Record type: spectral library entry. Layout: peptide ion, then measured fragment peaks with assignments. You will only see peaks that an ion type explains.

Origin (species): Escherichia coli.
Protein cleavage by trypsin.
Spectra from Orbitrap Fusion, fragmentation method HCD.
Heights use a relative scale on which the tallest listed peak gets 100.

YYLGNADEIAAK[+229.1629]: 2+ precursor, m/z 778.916
(136.0754 56%) "immonium Y"
(172.0713 5%) "int. GN"
(186.0869 4%) "int. NA"
(243.1085 4%) "int. GNA"
(245.0764 3%) "int. DE"
(249.1593 7%) "int. YL-CO"
(277.1543 5%) "int. YL"
(285.1553 9%) "int. LGN"
(299.1385 83%) "a2"
(316.1133 3%) "int. ADE"
(327.1334 35%) "b2"
(334.1756 4%) "int. YLG"
(356.1924 5%) "int. LGNA"
(358.1357 3%) "int. GNAD"
(358.1603 3%) "int. DEI"
(376.2815 48%) "y1"
(430.1562 3%) "int. NADE"
(447.3185 57%) "y2"
(518.3557 100%) "y3"
(594.2551 7%) "b5-NH3"
(631.4394 43%) "y4"
(665.2938 2%) "b6-NH3"
(742.4713 9%) "y5-H2O"
(760.4819 27%) "y5"
(875.5084 38%) "y6"
(946.5453 21%) "y7"
(1060.5883 9%) "y8"
(1117.6089 28%) "y9"
(1230.6927 10%) "y10"
How sure: very high